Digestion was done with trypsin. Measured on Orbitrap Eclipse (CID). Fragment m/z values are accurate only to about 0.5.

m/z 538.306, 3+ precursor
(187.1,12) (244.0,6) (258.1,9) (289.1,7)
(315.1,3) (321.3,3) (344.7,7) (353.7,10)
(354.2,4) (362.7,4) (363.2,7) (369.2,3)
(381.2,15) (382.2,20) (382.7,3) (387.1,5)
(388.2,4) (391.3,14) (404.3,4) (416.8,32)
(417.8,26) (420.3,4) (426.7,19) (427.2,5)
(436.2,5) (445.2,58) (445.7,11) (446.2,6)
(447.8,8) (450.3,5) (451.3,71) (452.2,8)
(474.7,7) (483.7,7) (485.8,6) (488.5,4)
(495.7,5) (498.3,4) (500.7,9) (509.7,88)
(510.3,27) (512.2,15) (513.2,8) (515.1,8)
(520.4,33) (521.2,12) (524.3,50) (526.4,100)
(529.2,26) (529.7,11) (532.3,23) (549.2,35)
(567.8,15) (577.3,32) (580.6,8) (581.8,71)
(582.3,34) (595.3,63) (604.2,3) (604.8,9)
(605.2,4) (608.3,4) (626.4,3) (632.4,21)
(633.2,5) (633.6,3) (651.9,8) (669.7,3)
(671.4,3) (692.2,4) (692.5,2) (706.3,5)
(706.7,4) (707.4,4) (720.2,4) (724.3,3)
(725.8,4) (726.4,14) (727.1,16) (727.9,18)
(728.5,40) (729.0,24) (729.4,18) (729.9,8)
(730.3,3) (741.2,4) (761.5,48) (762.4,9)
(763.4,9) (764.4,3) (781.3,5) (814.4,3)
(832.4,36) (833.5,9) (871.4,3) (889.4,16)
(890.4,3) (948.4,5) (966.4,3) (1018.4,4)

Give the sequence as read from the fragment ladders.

Precursor (3+) at m/z 538.306: neutral mass 1611.896 Da.

y ions in order from the C-terminus, measured from water plus a proton (19.018):
y1 451.3: +432.3 = K(+304.21)
y3 595.3: +144.0 = a gap that fits G + S (order open)
y4 724.3: +129.0 = E
y5 781.3: +57.0 = G
Interval from the last y ion to the full peptide (MH+): 831.6 = a stretch that the mass alone does not identify

b series (read from the N-terminus; start 1.007, a proton):
b1 420.3: +419.3 = D with the terminal +304.21
b3 632.4: +212.1 = a gap that fits D + P, or L/I + V (order open)
b4 761.5: +129.1 = E
b5 832.4: +70.9 = A
b6 889.4: +57.0 = G
b7 1018.4: +129.0 = E
Step from the final b ion to the whole peptide (MH+ - H2O): 576.5 = a stretch that the mass alone does not identify

Reading, N- to C-terminus: [+304.2071]-D[212.1 Da]EAGE[144.0 Da]K[+304.2071] (unresolved stretches are given as masses).

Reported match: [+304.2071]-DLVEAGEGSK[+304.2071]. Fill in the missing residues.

212.1: LV, 212.152 by calculation
144.0: GS, 144.053 by calculation
The peptide's calculated mass is 1611.896 Da.

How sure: almost certain
Identified fragments: 509.7: b7++ | 451.3: y1+ | 581.8: b9++ | 595.3: y3+ | 445.2: b6++ | 761.5: b4+ | 832.4: b5+ | 520.4: y2-H2O+ | 416.8: b5++ | 577.3: y3-H2O+ | 529.2: b8-H2O++ | 632.4: b3+ | 382.2: y5-H2O++ | 426.7: y6++ | 889.4: b6+ | 381.2: b4++ | 391.3: y5++ | 521.2: y2-H2O+ isotope | 762.4: b4+ isotope | 833.5: b5+ isotope | 500.7: b7-H2O++ | 452.2: y1+ isotope | 633.2: b3+ isotope | 781.3: y5+ | 420.3: b1+ | 1018.4: b7+ | 871.4: b6-H2O+ | 814.4: b5-H2O+ | 890.4: b6+ isotope | 724.3: y4+